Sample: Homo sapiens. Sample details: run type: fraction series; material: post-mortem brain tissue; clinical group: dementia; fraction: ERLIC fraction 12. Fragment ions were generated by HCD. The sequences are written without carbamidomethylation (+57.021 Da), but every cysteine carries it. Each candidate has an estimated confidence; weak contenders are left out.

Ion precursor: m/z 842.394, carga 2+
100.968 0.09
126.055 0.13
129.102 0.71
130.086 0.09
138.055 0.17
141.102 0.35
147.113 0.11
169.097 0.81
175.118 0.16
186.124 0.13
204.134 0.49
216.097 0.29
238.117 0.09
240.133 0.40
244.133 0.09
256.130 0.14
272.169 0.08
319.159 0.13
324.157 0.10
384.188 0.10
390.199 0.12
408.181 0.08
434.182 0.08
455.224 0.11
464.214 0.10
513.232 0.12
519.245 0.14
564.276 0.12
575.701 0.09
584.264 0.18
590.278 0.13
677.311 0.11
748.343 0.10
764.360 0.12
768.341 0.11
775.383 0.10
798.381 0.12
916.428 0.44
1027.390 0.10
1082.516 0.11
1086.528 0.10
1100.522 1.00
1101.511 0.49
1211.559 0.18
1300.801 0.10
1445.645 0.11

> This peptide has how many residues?
Residues: 18.

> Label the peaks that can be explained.
* 1100.52 = y12
* 169.10 = b2
* 129.10 = y1-H2O
* 204.13 = y2
* 916.43 = y10
* 240.13 = b3
* 141.10 = a2
* 216.10 = internal SQ
* 584.26 = b6
* 1211.56 = y13-H2O
* 256.13 = internal PAS
* 519.25 = y5
* 319.16 = y3
* 590.28 = y6
* 186.12 = y2-H2O
* 513.23 = internal PASQE
* 390.20 = y4
* 147.11 = y1
* 455.22 = b5
* 1082.52 = y12-H2O
* 677.31 = y7
* 768.34 = b8
* 748.34 = y8
* 384.19 = internal PASQ
* 130.09 = y1-NH3
* 238.12 = internal PAS-H2O

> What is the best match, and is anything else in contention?
APASQEPSPAASAEADGK
Confidence: 99%

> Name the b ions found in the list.
b2, b3, b5, b6 and b8.